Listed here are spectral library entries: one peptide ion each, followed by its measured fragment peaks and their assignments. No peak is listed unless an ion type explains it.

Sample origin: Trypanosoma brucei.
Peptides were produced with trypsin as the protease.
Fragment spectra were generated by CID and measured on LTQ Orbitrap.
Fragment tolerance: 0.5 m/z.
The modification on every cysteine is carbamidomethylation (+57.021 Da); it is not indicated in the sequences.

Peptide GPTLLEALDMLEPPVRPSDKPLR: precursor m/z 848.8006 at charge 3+
631.72	100	y11(2+)
696.29	21	y12(2+)
752.50	9	y13(2+)
818.11	17	y14(2+)
875.81	20	y15(2+)
932.41	20	y16(2+)
967.68	13	y17(2+)
968.40	10	y8
1013.44	2	a10
1032.17	14	y18(2+)
1041.50	3	b10
1089.08	19	y19(2+)
1154.44	5	b11
1155.48	5	b11 13C
1283.48	25	b12
1284.60	9	b12 13C
Confidence in the match: 99%